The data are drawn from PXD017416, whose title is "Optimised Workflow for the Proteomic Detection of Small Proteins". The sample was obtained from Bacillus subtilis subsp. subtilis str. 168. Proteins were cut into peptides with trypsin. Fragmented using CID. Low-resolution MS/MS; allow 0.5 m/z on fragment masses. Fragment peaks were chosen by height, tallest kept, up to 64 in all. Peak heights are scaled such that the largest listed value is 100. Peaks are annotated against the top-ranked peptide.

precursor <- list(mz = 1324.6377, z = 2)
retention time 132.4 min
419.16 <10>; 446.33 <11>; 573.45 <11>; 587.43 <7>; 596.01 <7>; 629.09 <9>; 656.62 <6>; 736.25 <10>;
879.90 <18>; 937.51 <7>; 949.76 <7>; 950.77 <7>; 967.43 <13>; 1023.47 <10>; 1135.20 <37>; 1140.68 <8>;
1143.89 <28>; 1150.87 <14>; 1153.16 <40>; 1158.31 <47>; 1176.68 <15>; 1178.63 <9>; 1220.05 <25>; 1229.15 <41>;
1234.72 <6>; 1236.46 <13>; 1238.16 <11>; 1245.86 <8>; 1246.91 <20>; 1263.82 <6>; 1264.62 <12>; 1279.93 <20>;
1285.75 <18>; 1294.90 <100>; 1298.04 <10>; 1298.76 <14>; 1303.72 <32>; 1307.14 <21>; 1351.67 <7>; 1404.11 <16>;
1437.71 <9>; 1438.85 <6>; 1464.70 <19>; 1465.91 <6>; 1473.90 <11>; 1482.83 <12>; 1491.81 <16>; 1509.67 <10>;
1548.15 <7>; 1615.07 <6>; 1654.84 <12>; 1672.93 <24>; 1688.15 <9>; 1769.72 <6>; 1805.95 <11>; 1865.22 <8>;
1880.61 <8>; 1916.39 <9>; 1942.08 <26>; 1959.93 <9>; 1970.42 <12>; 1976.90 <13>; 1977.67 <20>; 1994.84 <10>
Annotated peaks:
446.33  y5-NH3
573.45  b5
949.76  a9
950.77  y10
1140.68  b10
1176.68  y12
1245.86  y13-H2O
1246.91  y25(2+)
1263.82  y13
1298.76  b12
1437.71  y15
1438.85  y15 iso1
1491.81  y16-NH3
1654.84  y17-NH3
1769.72  b17
1959.93  y20-NH3
1976.90  y20
Leading candidate: (carb)-ITSPMVGTFYASSSPEAGPYVTAGSK (weak)